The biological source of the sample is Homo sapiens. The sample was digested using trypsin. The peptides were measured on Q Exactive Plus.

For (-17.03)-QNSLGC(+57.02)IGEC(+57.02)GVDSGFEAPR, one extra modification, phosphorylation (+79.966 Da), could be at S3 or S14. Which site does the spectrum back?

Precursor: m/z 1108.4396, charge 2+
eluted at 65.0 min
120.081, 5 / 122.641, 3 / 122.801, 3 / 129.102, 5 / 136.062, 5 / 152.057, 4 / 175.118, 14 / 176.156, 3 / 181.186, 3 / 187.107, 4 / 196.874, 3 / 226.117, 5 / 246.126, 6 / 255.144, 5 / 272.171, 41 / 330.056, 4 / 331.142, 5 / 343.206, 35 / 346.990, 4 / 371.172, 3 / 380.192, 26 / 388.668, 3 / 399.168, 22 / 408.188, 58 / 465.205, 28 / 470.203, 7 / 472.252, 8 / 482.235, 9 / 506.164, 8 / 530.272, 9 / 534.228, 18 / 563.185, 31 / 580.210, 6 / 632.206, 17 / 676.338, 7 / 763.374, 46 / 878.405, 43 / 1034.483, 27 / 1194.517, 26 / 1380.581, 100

The answer is S3, corresponding to (-17.03)-QNS(+79.97)LGC(+57.02)IGEC(+57.02)GVDSGFEAPR. The fragment evidence, y7 at 763.374, y8 at 878.405 and y13 at 1380.581, agrees with S3 but not with S14.

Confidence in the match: 0.99
Annotation: y13 = 1380.581, b4-H3PO4 = 408.188, y7 = 763.374, y8 = 878.405, y2 = 272.171, y3 = 343.206, b5 = 563.185, b5-H3PO4 = 465.205, y10 = 1034.483, y11 = 1194.517, y1 = 175.118, b4 = 506.164, y4 = 472.252, y6 = 676.338, int LGC(+57.02) = 331.142, y2-NH3 = 255.144, Imm-F = 120.081